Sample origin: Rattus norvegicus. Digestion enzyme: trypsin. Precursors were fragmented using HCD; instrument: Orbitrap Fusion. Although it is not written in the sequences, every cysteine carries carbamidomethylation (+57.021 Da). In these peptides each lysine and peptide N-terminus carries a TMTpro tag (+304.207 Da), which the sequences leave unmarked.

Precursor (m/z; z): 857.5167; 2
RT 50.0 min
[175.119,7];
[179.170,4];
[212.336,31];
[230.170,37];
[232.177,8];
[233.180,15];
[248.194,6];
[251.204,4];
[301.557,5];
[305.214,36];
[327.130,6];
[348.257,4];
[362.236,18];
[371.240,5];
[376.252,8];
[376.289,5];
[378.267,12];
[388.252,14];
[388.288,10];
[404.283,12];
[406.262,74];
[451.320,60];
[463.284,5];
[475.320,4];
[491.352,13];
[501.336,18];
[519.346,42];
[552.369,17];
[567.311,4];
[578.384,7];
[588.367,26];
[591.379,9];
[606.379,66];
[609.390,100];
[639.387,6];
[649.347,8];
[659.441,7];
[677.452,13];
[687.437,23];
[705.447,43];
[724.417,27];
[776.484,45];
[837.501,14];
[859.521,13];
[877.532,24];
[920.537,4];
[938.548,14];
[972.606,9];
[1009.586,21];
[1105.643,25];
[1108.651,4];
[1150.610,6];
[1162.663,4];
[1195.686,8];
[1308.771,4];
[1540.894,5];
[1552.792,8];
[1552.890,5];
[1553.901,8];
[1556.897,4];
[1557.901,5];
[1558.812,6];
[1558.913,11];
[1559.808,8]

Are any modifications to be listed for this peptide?
No, none to report.

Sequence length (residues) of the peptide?
It contains 11 residues.

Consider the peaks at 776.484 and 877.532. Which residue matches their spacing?
Difference 101.048, in line with threonine (T) (residue mass 101.048).

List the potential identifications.
TISVATLDGTK
Match confidence: very strong, 99%

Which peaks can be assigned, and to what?
451.320 = y_1, 552.369 = y_2, 609.390 = y_3, 724.417 = y_4, 837.501 = y_5, 938.548 = y_6, 1009.586 = y_7, 1108.651 = y_8, 1195.686 = y_9, 1308.771 = y_10, 406.262 = b_1, 519.346 = b_2, 606.379 = b_3, 705.447 = b_4, 776.484 = b_5, 877.532 = b_6, 1105.643 = b_8, 1162.663 = b_9, 591.379 = y_3-H2O, 920.537 = y_6-H2O, 501.336 = b_2-H2O, 588.367 = b_3-H2O, 687.437 = b_4-H2O, 859.521 = b_6-H2O, 972.606 = b_7-H2O, 378.267 = a_1, 491.352 = a_2, 578.384 = a_3, 677.452 = a_4, 305.214 = intact tag

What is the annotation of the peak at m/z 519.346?
The ion observed at m/z 519.346 is b_2. It represents the first 2 residues (TI), charge 1+.